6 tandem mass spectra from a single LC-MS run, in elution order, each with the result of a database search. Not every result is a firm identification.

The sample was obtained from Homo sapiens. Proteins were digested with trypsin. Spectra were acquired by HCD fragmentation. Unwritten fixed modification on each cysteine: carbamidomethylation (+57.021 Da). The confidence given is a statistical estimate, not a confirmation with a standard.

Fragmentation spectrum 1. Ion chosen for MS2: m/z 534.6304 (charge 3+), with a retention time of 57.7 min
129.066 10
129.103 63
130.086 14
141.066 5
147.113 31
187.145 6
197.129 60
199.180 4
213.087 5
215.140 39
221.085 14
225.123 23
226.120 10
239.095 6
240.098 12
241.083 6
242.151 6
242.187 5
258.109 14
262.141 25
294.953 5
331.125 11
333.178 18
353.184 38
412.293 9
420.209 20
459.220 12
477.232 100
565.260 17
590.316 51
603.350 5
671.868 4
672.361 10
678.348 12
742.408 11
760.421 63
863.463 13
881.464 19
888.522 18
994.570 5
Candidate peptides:
1. ELQETLKGLLGSADK (firm, 98%)
Modifications: none
Elemental formula: C69H120N18O25
Precursor mass error: +1.4 ppm
Bond coverage: 8 of 14
Annotation: {"y1": 147.113, "y2": 262.141, "y3": 333.178, "y4": 420.209, "y5": 477.232, "y6": 590.316, "y8": 760.421, "y9": 888.522, "y1-H2O": 129.103, "y1-NH3": 130.086, "y5-H2O": 459.220, "y8-H2O": 742.408, "y13-NH3++": 671.868, "b2-H2O": 225.123, "b3-H2O": 353.184, "a2": 215.140, "internal QE-H2O": 240.098, "internal LQ": 242.151, "internal LK": 242.187, "internal QE": 258.109, "internal GSAD": 331.125, "internal LKGL": 412.293}

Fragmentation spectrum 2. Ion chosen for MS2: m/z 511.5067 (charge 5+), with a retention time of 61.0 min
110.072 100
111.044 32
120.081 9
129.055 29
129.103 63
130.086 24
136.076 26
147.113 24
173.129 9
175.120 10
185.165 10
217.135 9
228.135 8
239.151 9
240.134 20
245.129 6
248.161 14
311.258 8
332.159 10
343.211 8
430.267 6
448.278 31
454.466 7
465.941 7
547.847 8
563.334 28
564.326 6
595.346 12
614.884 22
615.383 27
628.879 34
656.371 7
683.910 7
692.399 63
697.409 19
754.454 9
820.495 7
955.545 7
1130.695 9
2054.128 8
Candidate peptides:
1. RSVPLLRAISYHLVQKPFSLTK (good, 90%)
Modifications: none
Elemental formula: C119H197N33O29
Precursor mass error: +0.6 ppm
Bond coverage: 9 of 21
Annotation: {"y1": 147.113, "y2": 248.161, "y4": 448.278, "y5": 595.346, "y6": 692.399, "y7": 820.495, "b3": 343.211, "b11++": 628.879, "b12++": 697.409, "y1-H2O": 129.103, "y1-NH3": 130.086, "y4-H2O": 430.267, "internal PF-CO": 217.135, "internal VQ": 228.135, "internal PF": 245.129, "internal PFS": 332.159, "immonium H": 110.072, "immonium F": 120.081, "immonium Y": 136.076}

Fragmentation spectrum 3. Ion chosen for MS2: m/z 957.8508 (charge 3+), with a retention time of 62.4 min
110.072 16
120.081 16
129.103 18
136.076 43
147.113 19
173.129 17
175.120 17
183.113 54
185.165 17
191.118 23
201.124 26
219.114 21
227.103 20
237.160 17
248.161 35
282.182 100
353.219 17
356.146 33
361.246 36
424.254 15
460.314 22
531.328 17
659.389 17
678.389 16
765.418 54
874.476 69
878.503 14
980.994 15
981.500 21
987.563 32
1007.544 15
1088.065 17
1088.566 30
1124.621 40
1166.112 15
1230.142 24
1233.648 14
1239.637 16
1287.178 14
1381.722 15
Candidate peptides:
1. VTVIGAGVTLHEALEAADHLSQQGISVR (good, 90%)
Modifications: none
Elemental formula: C124H207N37O41
Precursor mass error: +1.9 ppm
Bond coverage: 12 of 27
Annotation: {"y1": 175.120, "y5": 531.328, "y6": 659.389, "y8": 874.476, "y9": 987.563, "y10": 1124.621, "y13": 1381.722, "y18++": 980.994, "y20++": 1088.065, "y22++": 1166.112, "y24++": 1230.142, "b2": 201.124, "b2-H2O": 183.113, "b3-H2O": 282.182, "a2": 173.129, "immonium H": 110.072, "y18++ isotope": 981.500, "y20++ isotope": 1088.566}

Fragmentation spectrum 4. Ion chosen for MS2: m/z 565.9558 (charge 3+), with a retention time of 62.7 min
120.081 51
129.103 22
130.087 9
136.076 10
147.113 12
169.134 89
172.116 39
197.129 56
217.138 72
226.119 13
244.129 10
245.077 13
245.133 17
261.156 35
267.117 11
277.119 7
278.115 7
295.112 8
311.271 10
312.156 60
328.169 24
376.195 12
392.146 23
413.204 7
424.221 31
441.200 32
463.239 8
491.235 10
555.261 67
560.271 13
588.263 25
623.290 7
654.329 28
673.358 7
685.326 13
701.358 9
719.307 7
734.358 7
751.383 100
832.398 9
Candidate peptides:
1. MLPVDEFLPVMYNK (firm, 99%)
Modifications: none
Elemental formula: C79H122N16O21S2
Precursor mass error: +2.6 ppm
Bond coverage: 9 of 13
Annotation: {"y1": 147.113, "y2": 261.156, "y3": 424.221, "y4": 555.261, "y5": 654.329, "y6": 751.383, "y6++": 376.195, "b2": 245.133, "b6": 685.326, "b7": 832.398, "y1-H2O": 129.103, "y1-NH3": 130.087, "y2-NH3": 244.129, "y6-NH3": 734.358, "a2": 217.138, "internal PV-CO": 169.134, "internal PV": 197.129, "internal DE": 245.077, "internal MY-CO": 267.117, "internal EF": 277.119, "internal YN": 278.115, "internal MY": 295.112, "internal PVD": 312.156, "internal PVM": 328.169, "internal DEF": 392.146, "internal PVDE": 441.200, "internal PVMY": 491.235, "immonium F": 120.081, "immonium Y": 136.076}

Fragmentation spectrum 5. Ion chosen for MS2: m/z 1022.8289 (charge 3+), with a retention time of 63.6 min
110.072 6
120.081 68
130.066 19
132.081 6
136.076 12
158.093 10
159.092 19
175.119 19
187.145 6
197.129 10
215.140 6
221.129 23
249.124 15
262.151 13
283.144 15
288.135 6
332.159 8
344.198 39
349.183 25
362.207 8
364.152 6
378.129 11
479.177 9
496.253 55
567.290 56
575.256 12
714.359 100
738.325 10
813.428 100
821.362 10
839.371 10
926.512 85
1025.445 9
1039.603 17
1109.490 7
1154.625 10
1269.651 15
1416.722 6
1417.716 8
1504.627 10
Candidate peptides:
1. LTFYPPHQDYTWTFDDIIVFAFSSR (firm, 99%)
Modifications: none
Elemental formula: C148H200N32O40
Precursor mass error: +1.6 ppm
Bond coverage: 14 of 24
Annotation: {"y1": 175.119, "y2": 262.151, "y3": 349.183, "y4": 496.253, "y5": 567.290, "y6": 714.359, "y7": 813.428, "y8": 926.512, "y9": 1039.603, "y10": 1154.625, "y11": 1269.651, "y12": 1416.722, "b2": 215.140, "b3": 362.207, "y1-NH3": 158.093, "y3-NH3": 332.159, "b2-H2O": 197.129, "b3-H2O": 344.198, "a2": 187.145, "internal TF-CO": 221.129, "internal TF": 249.124, "internal TW": 288.135, "internal TFD": 364.152, "internal FDD": 378.129, "internal TFDD": 479.177, "internal PPHQD": 575.256, "internal PPHQDY": 738.325, "immonium H": 110.072, "immonium F": 120.081, "immonium Y": 136.076, "immonium W": 159.092, "y12 isotope": 1417.716}

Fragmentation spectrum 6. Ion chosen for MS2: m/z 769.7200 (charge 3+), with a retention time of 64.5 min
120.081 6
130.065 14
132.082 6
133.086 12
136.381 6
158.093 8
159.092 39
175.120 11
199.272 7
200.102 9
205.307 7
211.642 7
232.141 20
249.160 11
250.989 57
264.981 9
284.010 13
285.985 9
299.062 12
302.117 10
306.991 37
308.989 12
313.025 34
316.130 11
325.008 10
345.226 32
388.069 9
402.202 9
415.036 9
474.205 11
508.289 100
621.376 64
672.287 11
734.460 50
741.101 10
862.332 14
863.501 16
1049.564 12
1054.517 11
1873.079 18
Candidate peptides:
1. LMDNIDQAQLDWELIYIGR isolated at M+1 (fair, 70%)
2. LMDNIDQAQ[+0.9840]LDWELIYIGR (speculative, 10%)
3. LMDNIDQ[+0.9840]AQLDWELIYIGR (speculative, 5%)
Annotation (first sequence): {"y1": 175.120, "y2": 232.141, "y3": 345.226, "y4": 508.289, "y5": 621.376, "y6": 734.460, "y7": 863.501, "b4": 474.205, "y1-NH3": 158.093, "internal QA": 200.102, "internal DW": 302.117, "internal WE": 316.130, "immonium W": 159.092}